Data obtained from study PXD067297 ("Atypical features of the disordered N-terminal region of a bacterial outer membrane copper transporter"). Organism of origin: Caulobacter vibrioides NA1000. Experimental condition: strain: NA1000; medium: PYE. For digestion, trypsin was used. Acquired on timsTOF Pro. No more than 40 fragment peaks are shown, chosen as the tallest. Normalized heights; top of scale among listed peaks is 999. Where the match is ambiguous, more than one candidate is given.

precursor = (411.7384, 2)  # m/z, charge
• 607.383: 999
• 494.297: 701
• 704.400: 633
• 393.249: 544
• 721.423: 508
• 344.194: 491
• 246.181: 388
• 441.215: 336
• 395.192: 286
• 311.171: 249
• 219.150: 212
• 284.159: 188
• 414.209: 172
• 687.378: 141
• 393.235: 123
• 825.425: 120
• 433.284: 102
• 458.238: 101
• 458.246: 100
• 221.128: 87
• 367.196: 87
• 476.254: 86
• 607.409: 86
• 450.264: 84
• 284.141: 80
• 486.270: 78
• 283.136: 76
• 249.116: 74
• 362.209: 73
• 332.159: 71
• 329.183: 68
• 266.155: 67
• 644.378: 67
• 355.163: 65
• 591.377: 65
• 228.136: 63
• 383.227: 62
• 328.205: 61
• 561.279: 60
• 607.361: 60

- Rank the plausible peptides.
  TNLTFVK
Reliability: 99%

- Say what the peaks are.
  246.181 -> y2 +VK, 393.249 -> y3 +F, 494.297 -> y4 +T, 607.383 -> y5 +L, 721.423 -> y6 +N, 329.183 -> b3 +TNL, 704.400 -> y6-NH3, 311.171 -> b3-H2O, 228.136 -> int NL, 344.194 -> int LTF-H2O, 362.209 -> int LTF

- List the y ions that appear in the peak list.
  y2, y3, y4, y5 and y6.

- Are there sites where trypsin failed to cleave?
  No, none.